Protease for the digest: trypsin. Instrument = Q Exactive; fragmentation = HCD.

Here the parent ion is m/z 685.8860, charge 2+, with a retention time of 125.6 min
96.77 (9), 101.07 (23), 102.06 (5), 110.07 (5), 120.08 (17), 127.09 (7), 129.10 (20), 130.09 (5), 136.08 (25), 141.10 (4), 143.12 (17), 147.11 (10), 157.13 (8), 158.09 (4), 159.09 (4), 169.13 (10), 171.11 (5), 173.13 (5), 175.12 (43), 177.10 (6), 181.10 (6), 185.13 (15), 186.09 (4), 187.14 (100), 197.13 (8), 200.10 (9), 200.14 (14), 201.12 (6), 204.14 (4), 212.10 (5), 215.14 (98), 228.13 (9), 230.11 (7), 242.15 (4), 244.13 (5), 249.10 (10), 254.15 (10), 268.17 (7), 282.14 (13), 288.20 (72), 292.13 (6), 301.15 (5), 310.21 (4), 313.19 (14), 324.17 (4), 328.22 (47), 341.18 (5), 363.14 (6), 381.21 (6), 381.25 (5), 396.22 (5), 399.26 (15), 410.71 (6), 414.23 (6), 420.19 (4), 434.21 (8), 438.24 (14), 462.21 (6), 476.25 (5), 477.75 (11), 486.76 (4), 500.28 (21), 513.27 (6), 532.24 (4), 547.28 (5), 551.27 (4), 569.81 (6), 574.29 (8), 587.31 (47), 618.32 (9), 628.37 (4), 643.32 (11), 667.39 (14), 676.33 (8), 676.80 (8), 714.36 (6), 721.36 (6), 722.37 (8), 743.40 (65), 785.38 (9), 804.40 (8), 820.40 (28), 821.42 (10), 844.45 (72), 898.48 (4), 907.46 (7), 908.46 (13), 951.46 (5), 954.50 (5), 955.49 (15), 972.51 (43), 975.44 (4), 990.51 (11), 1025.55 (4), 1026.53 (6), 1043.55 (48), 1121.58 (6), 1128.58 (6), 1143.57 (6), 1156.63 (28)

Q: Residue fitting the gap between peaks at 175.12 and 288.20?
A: The spacing of 113.08 matches leucine or isoleucine (L/I), whose residue mass is 113.08.

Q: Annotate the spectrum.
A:
101.07,imm(Q)
157.13,internal LA-CO
158.09,y1-NH3
175.12,y1
185.13,internal LA
187.14,a2
197.13,b2-H2O
200.10,internal AQ
212.10,internal QT-H2O
215.14,b2
230.11,internal QT
244.13,internal GVS
288.20,y2
301.15,internal AQT
310.21,b3-H2O
313.19,internal LAQ
328.22,b3
341.18,internal GVSP
381.25,b4-H2O
399.26,b4
414.23,internal LAQT
477.75,y9-H2O++
500.28,y4
513.27,y10-H2O++
569.81,y11-H2O++
587.31,y5
628.37,b6
743.40,y7
844.45,y8
954.50,y9-H2O
955.49,y9-NH3
972.51,y9
1025.55,y10-H2O
1026.53,y10-NH3
1043.55,y10
1156.63,y11

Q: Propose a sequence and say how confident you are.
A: {"TILAQTGVSPDIR": "99%"}

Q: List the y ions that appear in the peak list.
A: y1, y2, y4, y5, y7, y8, y9, y10 and y11.